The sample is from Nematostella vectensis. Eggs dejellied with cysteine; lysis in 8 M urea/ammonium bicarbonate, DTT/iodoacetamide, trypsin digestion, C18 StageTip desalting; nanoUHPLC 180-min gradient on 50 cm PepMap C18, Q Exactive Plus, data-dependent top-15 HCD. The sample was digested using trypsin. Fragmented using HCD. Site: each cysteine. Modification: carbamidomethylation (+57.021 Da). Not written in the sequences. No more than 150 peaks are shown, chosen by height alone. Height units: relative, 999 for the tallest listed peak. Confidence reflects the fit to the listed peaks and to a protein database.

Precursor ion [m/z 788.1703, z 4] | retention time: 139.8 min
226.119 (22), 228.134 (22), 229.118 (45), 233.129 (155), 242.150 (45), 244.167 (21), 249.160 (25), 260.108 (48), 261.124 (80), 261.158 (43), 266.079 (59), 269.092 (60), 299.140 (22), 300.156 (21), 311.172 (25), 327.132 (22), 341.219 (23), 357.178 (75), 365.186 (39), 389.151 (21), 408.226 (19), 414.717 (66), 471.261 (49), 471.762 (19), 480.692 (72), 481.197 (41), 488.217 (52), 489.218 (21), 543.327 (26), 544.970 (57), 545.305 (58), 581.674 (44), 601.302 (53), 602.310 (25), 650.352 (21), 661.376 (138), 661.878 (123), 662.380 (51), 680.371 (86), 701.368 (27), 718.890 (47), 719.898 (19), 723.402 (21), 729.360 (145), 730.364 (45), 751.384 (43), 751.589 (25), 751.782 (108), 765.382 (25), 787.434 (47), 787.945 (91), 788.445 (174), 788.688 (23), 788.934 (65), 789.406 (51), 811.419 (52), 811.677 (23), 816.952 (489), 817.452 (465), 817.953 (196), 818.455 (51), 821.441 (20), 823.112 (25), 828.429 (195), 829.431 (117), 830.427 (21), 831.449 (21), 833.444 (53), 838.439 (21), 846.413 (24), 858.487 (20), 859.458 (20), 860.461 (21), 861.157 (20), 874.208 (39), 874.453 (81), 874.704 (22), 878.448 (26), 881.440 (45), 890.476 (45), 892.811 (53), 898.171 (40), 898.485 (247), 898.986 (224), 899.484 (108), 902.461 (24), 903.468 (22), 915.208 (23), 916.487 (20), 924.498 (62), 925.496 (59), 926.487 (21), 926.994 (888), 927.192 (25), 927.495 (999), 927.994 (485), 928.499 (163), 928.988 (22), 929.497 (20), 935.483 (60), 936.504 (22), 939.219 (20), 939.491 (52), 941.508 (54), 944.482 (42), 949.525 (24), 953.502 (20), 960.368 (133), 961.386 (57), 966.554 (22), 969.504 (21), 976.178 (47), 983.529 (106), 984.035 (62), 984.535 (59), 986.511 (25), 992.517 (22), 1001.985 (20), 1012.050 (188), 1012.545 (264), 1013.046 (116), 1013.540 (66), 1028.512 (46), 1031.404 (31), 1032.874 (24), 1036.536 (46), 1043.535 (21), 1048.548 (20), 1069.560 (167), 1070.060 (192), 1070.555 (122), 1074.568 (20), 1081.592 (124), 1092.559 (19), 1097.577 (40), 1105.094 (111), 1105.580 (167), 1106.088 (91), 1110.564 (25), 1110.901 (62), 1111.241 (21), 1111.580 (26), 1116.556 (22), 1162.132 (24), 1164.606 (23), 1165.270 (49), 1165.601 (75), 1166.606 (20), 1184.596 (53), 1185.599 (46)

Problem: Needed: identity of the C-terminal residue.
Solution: Arginine (R)

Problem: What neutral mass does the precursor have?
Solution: 3148.652 Da, calculated as (m/z − 1.00728) × 4.

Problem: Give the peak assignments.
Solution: 924.498 y7, 661.376 y10^2+, 718.890 y11^2+, 816.952 y13^2+, 544.970 y13^3+, 898.485 y14^2+, 926.994 y15^2+, 983.529 y16^2+, 1012.050 y17^2+, 1069.560 y18^2+, 1105.094 y19^2+, 260.108 b2, 389.151 b3, 488.217 b4, 601.302 b5, 729.360 b6, 828.429 b7, 941.508 b8, 1012.545 b9, 1184.596 b11, 1110.564 b10-NH3, 701.368 a6, 228.134 internal QV, 229.118 internal EV, 233.129 internal YP-CO, 242.150 internal LQ, 261.124 internal YP, 300.156 internal LAD, 341.219 internal VLQ, 357.178 internal QEV, 489.218 b4 isotope, 545.305 y13^3+ isotope, 602.310 b5 isotope, 661.878 y10^2+ isotope, 662.380 y10^2+ 2nd isotope, 730.364 b6 isotope, 817.452 y13^2+ isotope, 817.953 y13^2+ 2nd isotope, 818.455 y13^2+ 3rd isotope, 829.431 b7 isotope, 830.427 b7 2nd isotope, 898.986 y14^2+ isotope, 899.484 y14^2+ 2nd isotope, 925.496 y7 isotope, 927.495 y15^2+ isotope, 927.994 y15^2+ 2nd isotope, 928.499 y15^2+ 3rd isotope, 984.035 y16^2+ isotope, 984.535 y16^2+ 2nd isotope, 1013.540 b9 isotope, 1070.060 y18^2+ isotope, 1070.555 y18^2+ 2nd isotope, 1185.599 b11 isotope

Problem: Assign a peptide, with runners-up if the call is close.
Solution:
1. MQEVLQVLADGIGYPVDQIRPWPLQQR (prob. 99%)

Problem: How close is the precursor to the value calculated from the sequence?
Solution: We calculate m/z 788.1696, so the error is +0.9 ppm.